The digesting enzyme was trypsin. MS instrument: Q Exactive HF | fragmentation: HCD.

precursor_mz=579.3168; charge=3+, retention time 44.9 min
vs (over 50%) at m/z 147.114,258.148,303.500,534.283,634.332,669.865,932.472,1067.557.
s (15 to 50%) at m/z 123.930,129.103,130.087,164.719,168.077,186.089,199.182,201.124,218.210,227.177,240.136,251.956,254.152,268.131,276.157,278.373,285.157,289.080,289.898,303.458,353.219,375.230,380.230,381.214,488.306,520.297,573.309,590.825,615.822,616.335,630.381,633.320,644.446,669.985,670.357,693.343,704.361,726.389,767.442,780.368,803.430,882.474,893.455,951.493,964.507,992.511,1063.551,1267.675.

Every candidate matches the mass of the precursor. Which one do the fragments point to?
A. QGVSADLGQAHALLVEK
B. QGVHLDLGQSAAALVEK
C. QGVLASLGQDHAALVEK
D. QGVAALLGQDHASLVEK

C; QGVLASLGQDHAALVEK. Series b and y, matched ions: 7 for A, 8 for B, 16 for C and 7 for D.

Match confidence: 99%
Marked peaks: 147.11 [y1], 276.16 [y2], 375.23 [y3], 488.31 [y4], 630.38 [y6], 767.44 [y7], 882.47 [y8], 1067.56 [y10], 534.28 [y10(2+)], 590.83 [y11(2+)], 1267.68 [y12], 634.33 [y12(2+)], 669.87 [y13(2+)], 726.39 [y14(2+)], 186.09 [b2], 285.16 [b3], 129.10 [y1-H2O], 130.09 [y1-NH3], 258.15 [y2-H2O], 992.51 [y9-H2O], 168.08 [b2-H2O], 268.13 [b3-NH3], 380.23 [b4-H2O], 381.21 [b4-NH3], 951.49 [b10-H2O], 615.82 [b13-H2O(2+)], 573.31 [precursor-H2O(3+)], 201.12 [int SL]